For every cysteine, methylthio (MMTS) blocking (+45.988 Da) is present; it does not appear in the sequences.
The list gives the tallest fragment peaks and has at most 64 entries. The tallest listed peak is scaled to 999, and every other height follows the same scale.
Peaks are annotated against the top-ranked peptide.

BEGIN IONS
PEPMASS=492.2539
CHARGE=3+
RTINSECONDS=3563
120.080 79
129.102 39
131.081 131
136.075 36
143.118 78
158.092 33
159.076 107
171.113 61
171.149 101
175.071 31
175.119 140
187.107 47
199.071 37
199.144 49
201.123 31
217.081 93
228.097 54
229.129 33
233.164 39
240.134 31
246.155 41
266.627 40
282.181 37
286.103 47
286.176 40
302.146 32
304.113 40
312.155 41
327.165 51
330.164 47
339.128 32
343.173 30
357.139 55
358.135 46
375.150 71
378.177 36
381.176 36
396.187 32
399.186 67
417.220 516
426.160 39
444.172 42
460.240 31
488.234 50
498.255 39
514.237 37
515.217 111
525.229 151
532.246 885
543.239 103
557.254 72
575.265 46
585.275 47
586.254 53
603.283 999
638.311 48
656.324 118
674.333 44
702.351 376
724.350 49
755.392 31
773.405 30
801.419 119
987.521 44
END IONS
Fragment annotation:
mz,ion
175.119,y1
246.155,y2
417.220,y4
532.246,y5
266.627,y5++
603.283,y6
302.146,y6++
702.351,y7
801.419,y8
987.521,y10
159.076,b2
375.150,b4
488.234,b5
575.265,b6
674.333,b7
773.405,b8
158.092,y1-NH3
229.129,y2-NH3
343.173,y3-NH3
515.217,y5-NH3
586.254,y6-NH3
228.097,b3-H2O
357.139,b4-H2O
557.254,b6-H2O
656.324,b7-H2O
755.392,b8-H2O
131.081,a2
460.240,a5
143.118,internal VA-CO
171.113,internal VA
171.149,internal VV-CO
175.071,internal SS
187.107,internal SV
199.071,internal SE-H2O
199.144,internal VV
201.123,internal IS
217.081,internal SE
286.103,internal SSE-H2O
286.176,internal SVV
304.113,internal SSE
312.155,internal SEI-H2O
330.164,internal SEI
358.135,internal AN[+0.9840]GN
Peptide matches:
- ASSEISVVVAN[+0.9840]GNAR 99%
Modified residues: deamidation on N11
Precursor mass error: -1.7 ppm
Cleavages seen: 11 of 14
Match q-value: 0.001
Protein match: MalT-like TPR region domain-containing protein (AXG93_4295s1260, A0A176WC15)
Residues: 32-46
Order taken from the database: A1-S2, S3-E4, G12-N13

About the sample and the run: This sample is of Marchantia polymorpha origin. Proteins were subjected to digestion with trypsin. The instrument in this experiment was Orbitrap Exploris 480; ions were fragmented by HCD.